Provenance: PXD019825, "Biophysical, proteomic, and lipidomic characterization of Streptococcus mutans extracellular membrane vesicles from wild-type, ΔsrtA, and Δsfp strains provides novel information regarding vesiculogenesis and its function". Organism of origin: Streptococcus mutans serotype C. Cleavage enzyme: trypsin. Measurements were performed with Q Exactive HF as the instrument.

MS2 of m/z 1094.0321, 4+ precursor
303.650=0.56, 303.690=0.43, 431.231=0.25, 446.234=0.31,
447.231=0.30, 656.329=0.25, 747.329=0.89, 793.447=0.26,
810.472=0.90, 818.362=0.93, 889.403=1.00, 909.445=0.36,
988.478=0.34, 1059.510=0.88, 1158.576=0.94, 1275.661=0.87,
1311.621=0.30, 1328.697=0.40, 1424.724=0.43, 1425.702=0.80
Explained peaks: 1158.576 = y10, 1059.510 = y9, 1424.724 = b13, 1328.697 = y12, 988.478 = y8, 1311.621 = b12, 447.231 = y3, 656.329 = b12++
Call: TVAMINKYFGGEIPAYVENVTDFDADLAAVVADNLAQYHK
Est. probability: 60%